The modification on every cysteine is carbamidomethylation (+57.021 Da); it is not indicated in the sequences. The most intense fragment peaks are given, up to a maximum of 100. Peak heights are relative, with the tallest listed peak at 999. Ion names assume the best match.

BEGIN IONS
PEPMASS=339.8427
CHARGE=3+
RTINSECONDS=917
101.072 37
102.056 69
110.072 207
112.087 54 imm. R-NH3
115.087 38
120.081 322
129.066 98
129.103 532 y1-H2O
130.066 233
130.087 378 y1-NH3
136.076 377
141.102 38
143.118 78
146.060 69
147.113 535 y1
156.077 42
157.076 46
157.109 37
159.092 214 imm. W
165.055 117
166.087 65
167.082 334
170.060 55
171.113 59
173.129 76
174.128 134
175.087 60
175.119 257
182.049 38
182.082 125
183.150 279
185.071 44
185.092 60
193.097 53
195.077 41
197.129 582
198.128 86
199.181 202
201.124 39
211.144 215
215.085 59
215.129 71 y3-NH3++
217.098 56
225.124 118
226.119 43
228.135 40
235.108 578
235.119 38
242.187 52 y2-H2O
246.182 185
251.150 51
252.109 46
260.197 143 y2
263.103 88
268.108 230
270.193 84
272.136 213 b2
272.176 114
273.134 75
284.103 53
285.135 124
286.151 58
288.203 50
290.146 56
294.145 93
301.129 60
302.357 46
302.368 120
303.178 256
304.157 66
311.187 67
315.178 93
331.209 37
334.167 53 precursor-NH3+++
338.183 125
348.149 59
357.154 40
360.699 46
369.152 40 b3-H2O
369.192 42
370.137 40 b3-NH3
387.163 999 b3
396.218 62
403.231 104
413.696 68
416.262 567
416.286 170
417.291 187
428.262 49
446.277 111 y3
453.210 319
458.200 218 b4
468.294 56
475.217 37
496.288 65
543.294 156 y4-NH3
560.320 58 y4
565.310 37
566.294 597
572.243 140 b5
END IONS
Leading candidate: RDDANWIK
Posterior probability: 99%
PTMs: none
Chemical formula: C44H68N14O14
Explained intensity: 28%
Cleavages seen: 6 of 7
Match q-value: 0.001
Source protein: Succinate dehydrogenase flavoprotein subunit (sdhA, A0AAN5KTJ4)
Position in protein: 549-556
Species: Legionella pneumophila

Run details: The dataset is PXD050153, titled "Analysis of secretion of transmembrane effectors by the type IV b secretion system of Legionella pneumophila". The sample originates from Legionella pneumophila. Cleaved with trypsin. Measured on Q Exactive (HCD).